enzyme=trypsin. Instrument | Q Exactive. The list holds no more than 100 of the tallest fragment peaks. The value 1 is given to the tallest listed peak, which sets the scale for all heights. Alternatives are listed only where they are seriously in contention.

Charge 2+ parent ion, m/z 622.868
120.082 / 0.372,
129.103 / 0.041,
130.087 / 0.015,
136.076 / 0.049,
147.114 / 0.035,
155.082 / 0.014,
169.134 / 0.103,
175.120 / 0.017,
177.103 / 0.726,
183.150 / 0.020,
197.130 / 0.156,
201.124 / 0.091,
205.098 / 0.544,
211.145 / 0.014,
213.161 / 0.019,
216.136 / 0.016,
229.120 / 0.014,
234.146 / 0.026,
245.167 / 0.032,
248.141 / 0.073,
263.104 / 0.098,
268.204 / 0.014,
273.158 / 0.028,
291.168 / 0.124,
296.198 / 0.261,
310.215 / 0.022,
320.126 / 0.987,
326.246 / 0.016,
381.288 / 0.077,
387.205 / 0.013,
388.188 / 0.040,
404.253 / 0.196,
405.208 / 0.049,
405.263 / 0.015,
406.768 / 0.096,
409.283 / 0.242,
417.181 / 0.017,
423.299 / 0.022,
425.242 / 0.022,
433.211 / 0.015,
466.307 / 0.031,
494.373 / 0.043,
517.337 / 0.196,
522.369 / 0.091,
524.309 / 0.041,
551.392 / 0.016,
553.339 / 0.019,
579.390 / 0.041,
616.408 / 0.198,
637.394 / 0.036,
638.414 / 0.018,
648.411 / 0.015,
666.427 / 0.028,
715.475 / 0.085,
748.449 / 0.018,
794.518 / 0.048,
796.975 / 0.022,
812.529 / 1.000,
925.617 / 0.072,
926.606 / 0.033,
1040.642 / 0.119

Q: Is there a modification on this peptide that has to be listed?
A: Negative.

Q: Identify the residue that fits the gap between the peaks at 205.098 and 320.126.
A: Gap 115.028: aspartate (D), residue mass 115.027.

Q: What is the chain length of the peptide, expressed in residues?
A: Peptide length = 12 residues.

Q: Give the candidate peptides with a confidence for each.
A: GFDLPVVLLGSK
How sure: 99%
Alternative assignments: none close

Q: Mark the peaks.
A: {"120.082": "F immonium", "129.103": "y1-H2O", "130.087": "y1-NH3", "147.114": "y1", "169.134": "PV-CO internal", "177.103": "a2", "183.150": "LP-CO internal", "197.130": "PV internal", "201.124": "DL-CO internal", "205.098": "b2", "211.145": "LP internal", "213.161": "VL internal", "216.136": "y2-H2O", "229.120": "DL internal", "234.146": "y2", "263.104": "FD internal", "273.158": "y3-H2O", "291.168": "y3", "296.198": "PVV internal", "310.215": "LPV internal", "320.126": "b3", "326.246": "VLL internal", "404.253": "y4", "406.768": "y8²⁺", "409.283": "LPVV internal", "425.242": "DLPV internal", "433.211": "b4", "517.337": "y5", "522.369": "PVVLL internal", "579.390": "PVVLLG internal", "616.408": "y6", "715.475": "y7", "794.518": "y8-H2O", "812.529": "y8", "925.617": "y9", "1040.642": "y10"}

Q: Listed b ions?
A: b2, b3 and b4.

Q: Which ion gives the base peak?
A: m/z: 812.529 | Ion: y8 | Description: the last 8 residues (PVVLLGSK), charge 1+

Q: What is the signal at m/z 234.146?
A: It is y2 at m/z 234.146: the last 2 residues (SK), charge 1+.